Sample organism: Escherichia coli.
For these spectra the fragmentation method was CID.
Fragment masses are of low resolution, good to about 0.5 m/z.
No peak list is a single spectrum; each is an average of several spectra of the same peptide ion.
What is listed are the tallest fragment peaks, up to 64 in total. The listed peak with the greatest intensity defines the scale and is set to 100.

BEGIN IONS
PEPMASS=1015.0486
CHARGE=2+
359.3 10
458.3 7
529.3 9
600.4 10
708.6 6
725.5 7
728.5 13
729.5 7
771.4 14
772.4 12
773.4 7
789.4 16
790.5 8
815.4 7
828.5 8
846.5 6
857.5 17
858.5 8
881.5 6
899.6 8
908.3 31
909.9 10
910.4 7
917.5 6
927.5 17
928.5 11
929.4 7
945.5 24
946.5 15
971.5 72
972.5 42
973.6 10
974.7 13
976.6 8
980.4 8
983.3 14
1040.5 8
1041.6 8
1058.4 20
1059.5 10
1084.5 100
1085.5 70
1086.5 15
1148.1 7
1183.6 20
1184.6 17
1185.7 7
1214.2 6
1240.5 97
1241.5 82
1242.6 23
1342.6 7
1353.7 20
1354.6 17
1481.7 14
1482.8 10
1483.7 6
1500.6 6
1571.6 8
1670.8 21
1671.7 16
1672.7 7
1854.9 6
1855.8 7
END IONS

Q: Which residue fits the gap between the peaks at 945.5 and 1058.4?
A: The observed gap, 112.9, agrees with the residue mass of leucine or isoleucine (L/I), 113.1.

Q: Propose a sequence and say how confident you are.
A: TLWM(+15.99)QLGVINEQAAVLAR [0.99]

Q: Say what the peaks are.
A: 359.3 is y3, 458.3 is y4, 529.3 is y5, 600.4 is y6, 728.5 is y7, 729.5 is y7 iso1, 771.4 is b6-H2O, 789.4 is b6, 790.5 is b6 iso1, 828.5 is b7-H2O, 846.5 is b7, 857.5 is y8, 858.5 is y8 iso1, 908.3 is y16++, 917.5 is a8, 927.5 is b8-H2O, 945.5 is b8, 946.5 is b8 iso1, 971.5 is y9, 972.5 is y9 iso1, 1040.5 is b9-H2O, 1041.6 is b9-NH3, 1058.4 is b9, 1059.5 is b9 iso1, 1084.5 is y10, 1085.5 is y10 iso1, 1183.6 is y11, 1184.6 is y11 iso1, 1240.5 is y12, 1241.5 is y12 iso1, 1353.7 is y13, 1354.6 is y13 iso1, 1481.7 is y14, 1482.8 is y14 iso1, 1500.6 is b13, 1571.6 is b14, 1670.8 is b15, 1671.7 is b15 iso1, 1854.9 is b17, 1855.8 is b17 iso1

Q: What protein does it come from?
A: Uncharacterized protein YccU (yccU, P75874), residues 97 to 114.

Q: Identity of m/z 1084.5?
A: The annotation at m/z 1084.5 is y10, which stands for the last 10 residues (INEQAAVLAR), charge 1+.